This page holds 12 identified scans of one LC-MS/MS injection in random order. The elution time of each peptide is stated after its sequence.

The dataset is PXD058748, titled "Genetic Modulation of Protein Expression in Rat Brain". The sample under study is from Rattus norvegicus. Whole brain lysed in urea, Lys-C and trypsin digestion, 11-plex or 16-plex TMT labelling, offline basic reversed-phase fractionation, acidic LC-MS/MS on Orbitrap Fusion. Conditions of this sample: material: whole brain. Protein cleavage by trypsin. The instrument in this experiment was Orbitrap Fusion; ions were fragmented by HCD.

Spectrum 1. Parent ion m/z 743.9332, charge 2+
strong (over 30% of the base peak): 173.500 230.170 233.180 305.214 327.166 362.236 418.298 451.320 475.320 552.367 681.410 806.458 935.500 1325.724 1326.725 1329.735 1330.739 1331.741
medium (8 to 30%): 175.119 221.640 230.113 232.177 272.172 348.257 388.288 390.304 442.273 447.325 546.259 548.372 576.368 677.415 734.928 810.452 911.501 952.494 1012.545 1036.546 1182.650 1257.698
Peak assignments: 451.32 = y1, 552.37 = y2, 681.41 = y3, 810.45 = y4, 911.50 = y5, 1012.55 = y6, 362.24 = b1, 475.32 = b2, 576.37 = b3, 677.42 = b4, 806.46 = b5, 935.50 = b6, 1036.55 = b7, 447.33 = a2, 548.37 = a3, 734.93 = parent-H2O²⁺, 305.21 = tag ion
Leading candidate: (tmtpro)-GLTTEETK(tmtpro)
Match probability: 99%
RT: 27.2 min

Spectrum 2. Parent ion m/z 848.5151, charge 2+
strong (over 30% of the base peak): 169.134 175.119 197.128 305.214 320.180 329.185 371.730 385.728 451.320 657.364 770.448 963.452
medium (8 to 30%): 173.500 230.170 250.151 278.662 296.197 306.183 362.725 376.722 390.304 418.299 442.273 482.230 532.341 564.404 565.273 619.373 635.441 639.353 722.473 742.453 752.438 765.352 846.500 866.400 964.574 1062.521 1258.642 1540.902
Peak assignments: 451.32 = y1, 564.40 = y2, 635.44 = y3, 722.47 = y4, 964.57 = y6, 418.30 = b1, 532.34 = b2, 619.37 = b3, 846.50 = b5, 390.30 = a1, 305.21 = tag ion
Leading candidate: (tmtpro)-INSLNQSALK(tmtpro)
Match probability: 99%
RT: 54.5 min

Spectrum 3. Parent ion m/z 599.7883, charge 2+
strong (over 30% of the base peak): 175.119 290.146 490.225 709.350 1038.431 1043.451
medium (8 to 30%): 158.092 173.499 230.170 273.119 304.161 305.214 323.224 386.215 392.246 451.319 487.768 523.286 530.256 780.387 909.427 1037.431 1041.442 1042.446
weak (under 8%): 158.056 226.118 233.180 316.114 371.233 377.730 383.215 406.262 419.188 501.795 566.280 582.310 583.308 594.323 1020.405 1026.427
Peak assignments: 175.12 = y1, 290.15 = y2, 419.19 = y3, 490.23 = y4, 392.25 = b1, 523.29 = b2, 594.32 = b3, 709.35 = b4, 780.39 = b5, 909.43 = b6, 158.09 = y1-NH3, 273.12 = y2-NH3, 316.11 = DAE internal, 305.21 = tag ion
Leading candidate: (tmtpro)-SMADAEDR
Match probability: 99%
RT: 14.1 min

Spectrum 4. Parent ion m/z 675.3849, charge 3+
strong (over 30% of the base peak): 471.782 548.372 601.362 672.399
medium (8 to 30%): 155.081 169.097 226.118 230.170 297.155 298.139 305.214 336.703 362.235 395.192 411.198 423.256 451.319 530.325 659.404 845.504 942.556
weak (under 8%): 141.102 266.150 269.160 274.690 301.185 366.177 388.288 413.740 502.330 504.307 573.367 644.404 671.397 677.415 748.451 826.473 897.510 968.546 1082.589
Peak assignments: 451.32 = y1, 548.37 = y2, 274.69 = y2²⁺, 677.42 = y3, 748.45 = y4, 845.50 = y5, 423.26 = y5²⁺, 942.56 = y6, 471.78 = y6²⁺, 362.24 = b1, 530.33 = b3, 601.36 = b4, 672.40 = b5, 826.47 = b7, 897.51 = b8, 968.55 = b9, 1082.59 = b10, 659.40 = y3-H2O, 502.33 = a3, 573.37 = a4, 644.40 = a5, 141.10 = PA-CO internal, 155.08 = PG internal, 169.10 = PA internal, 226.12 = APG internal, 266.15 = PPA internal, 297.16 = AAPG internal, 298.14 = PAE internal, 395.19 = PPAE internal, 411.20 = PGAAN internal, 305.21 = tag ion
Leading candidate: (tmtpro)-GPAAAPGAANPPAEPK(tmtpro)
Match probability: 99%
RT: 31.2 min

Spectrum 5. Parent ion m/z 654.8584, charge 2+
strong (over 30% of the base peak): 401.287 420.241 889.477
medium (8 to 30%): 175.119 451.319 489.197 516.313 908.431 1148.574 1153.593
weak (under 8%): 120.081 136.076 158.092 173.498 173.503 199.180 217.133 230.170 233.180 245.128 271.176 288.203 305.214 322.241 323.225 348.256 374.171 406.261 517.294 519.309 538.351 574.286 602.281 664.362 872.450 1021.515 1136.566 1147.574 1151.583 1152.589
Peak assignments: 175.12 = y1, 288.20 = y2, 401.29 = y3, 516.31 = y4, 889.48 = y7, 420.24 = b1, 517.29 = b2, 664.36 = b3, 908.43 = b5, 1021.52 = b6, 158.09 = y1-NH3, 271.18 = y2-NH3, 872.45 = y7-NH3, 217.13 = PF-CO internal, 245.13 = PF internal, 374.17 = PFE internal, 489.20 = PFED internal, 602.28 = PFEDL internal, 120.08 = imm. F, 305.21 = tag ion
Leading candidate: (tmtpro)-DPFEDLLR
Match probability: 99%
RT: 88.0 min

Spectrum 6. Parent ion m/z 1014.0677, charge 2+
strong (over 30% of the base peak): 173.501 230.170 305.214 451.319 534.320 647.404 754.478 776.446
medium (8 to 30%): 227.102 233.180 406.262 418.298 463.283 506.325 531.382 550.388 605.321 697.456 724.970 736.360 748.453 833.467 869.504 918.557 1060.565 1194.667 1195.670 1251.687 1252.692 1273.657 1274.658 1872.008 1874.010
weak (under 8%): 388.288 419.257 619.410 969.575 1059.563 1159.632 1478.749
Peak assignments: 451.32 = y1, 550.39 = y2, 697.46 = y3, 754.48 = y4, 869.50 = y5, 1194.67 = y8, 1251.69 = y9, 406.26 = b1, 463.28 = b2, 534.32 = b3, 647.40 = b4, 776.45 = b5, 833.47 = b6, 1059.56 = b8, 1273.66 = b10, 506.33 = a3, 619.41 = a4, 748.45 = a5, 227.10 = PE internal, 305.21 = tag ion, 1195.67 = y8 iso1, 1274.66 = b10 iso1
Leading candidate: (tmtpro)-TGALEGPEVDGFVK(tmtpro)
Match probability: 99%
RT: 72.5 min

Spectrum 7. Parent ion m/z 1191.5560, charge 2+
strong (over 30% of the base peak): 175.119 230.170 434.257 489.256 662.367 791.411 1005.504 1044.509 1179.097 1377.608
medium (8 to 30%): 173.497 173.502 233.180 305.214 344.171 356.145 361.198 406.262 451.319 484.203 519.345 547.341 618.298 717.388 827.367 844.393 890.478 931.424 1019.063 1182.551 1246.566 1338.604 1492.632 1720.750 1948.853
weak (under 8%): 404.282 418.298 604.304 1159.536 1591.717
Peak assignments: 175.12 = y1, 361.20 = y2, 489.26 = y3, 618.30 = y4, 844.39 = y6, 931.42 = y7, 1044.51 = y8, 1159.54 = y9, 1246.57 = y10, 1377.61 = y11, 1492.63 = y12, 1591.72 = y13, 1720.75 = y14, 1948.85 = y16, 434.26 = b1, 547.34 = b2, 662.37 = b3, 791.41 = b4, 890.48 = b5, 1005.50 = b6, 1338.60 = b9, 344.17 = y2-NH3, 827.37 = y6-NH3, 406.26 = a1, 519.35 = a2, 1182.55 = parent-H2O²⁺, 356.15 = PEE internal, 484.20 = PEEQ internal, 305.21 = tag ion
Leading candidate: (tmtpro)-EIDEVDMSDLSPEEQWR
Match probability: 99%
RT: 81.5 min

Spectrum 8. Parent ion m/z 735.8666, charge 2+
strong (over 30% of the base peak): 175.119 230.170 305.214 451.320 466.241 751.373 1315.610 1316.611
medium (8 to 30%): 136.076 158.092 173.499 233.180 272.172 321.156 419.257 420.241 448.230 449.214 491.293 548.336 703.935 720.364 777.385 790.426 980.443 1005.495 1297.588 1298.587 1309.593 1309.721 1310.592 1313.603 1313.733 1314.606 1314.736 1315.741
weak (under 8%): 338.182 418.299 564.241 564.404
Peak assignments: 175.12 = y1, 338.18 = y2, 466.24 = y3, 751.37 = y6, 980.44 = y8, 491.29 = b1, 720.36 = b3, 777.39 = b4, 1005.50 = b6, 158.09 = y1-NH3, 321.16 = y2-NH3, 448.23 = y3-H2O, 449.21 = y3-NH3, 564.24 = y4-NH3, 136.08 = imm. Y, 305.21 = tag ion
Leading candidate: (tmtpro)-WNDGLDQYR
Match probability: 99%
RT: 46.9 min

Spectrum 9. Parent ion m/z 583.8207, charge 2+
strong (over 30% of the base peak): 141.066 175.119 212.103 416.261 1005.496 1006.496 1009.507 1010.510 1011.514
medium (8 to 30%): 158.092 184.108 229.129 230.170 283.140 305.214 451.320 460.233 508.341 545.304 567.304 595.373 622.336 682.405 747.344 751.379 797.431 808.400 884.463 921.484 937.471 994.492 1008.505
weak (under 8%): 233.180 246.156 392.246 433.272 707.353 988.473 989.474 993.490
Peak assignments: 175.12 = y1, 246.16 = y2, 416.26 = y4, 545.30 = y5, 392.25 = b1, 622.34 = b3, 751.38 = b4, 808.40 = b5, 921.48 = b6, 158.09 = y1-NH3, 229.13 = y2-NH3, 305.21 = tag ion
Leading candidate: (tmtpro)-STEEGIAR
Match probability: 99%
RT: 14.1 min

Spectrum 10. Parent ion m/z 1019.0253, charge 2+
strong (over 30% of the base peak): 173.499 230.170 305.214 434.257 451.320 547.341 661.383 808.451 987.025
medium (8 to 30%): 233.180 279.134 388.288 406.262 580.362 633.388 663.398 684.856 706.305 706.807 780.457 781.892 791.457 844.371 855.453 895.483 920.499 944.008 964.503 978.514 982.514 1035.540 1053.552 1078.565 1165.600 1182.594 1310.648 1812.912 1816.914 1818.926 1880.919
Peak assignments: 451.32 = y1, 580.36 = y2, 855.45 = y4, 434.26 = b1, 547.34 = b2, 661.38 = b3, 808.45 = b4, 895.48 = b5, 982.51 = b6, 1053.55 = b7, 1182.59 = b8, 1310.65 = b9, 663.40 = y3-CH4SO, 791.46 = y4-CH4SO, 920.50 = y5-CH4SO, 1078.57 = y7-CH4SO, 1165.60 = y8-CH4SO, 964.50 = b6-H2O, 1035.54 = b7-H2O, 406.26 = a1, 633.39 = a3, 780.46 = a4, 987.03 = parent-CH4SO²⁺, 305.21 = tag ion
Leading candidate: (tmtpro)-ELNFSSAEQM(ox)EK(tmtpro)
Match probability: 99%
RT: 50.8 min

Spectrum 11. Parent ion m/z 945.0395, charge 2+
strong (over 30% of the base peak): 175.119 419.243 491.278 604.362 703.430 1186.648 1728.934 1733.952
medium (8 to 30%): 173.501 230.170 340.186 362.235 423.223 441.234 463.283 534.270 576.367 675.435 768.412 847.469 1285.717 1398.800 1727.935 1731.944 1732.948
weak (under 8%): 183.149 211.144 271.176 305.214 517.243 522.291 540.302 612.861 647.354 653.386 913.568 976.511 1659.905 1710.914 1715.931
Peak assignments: 175.12 = y1, 419.24 = y3, 534.27 = y4, 647.35 = y5, 847.47 = y7, 976.51 = y8, 1186.65 = y10, 1285.72 = y11, 1398.80 = y12, 362.24 = b1, 491.28 = b2, 604.36 = b3, 703.43 = b4, 913.57 = b6, 271.18 = y2-NH3, 517.24 = y4-NH3, 463.28 = a2, 576.37 = a3, 675.44 = a4, 183.15 = PL-CO internal, 211.14 = PL internal, 340.19 = PLE internal, 441.23 = PLET internal, 540.30 = PLETV internal, 653.39 = PLETVL internal, 305.21 = tag ion
Leading candidate: (tmtpro)-GELVPLETVLDMLR
Match probability: 99%
RT: 106.7 min

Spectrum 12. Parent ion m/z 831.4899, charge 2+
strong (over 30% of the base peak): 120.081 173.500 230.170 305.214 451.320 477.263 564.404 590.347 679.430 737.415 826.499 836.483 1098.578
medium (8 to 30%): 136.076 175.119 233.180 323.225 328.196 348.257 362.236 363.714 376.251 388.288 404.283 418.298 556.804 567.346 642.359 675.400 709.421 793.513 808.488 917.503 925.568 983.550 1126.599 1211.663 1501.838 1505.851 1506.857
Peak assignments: 451.32 = y1, 564.40 = y2, 679.43 = y3, 826.50 = y4, 925.57 = y5, 362.24 = b1, 477.26 = b2, 590.35 = b3, 737.42 = b4, 836.48 = b5, 983.55 = b6, 1098.58 = b7, 1211.66 = b8, 808.49 = y4-H2O, 642.36 = y8-NH3²⁺, 709.42 = a4, 120.08 = imm. F, 305.21 = tag ion
Leading candidate: (tmtpro)-GDLFVFDLK(tmtpro)
Match probability: 99%
RT: 95.3 min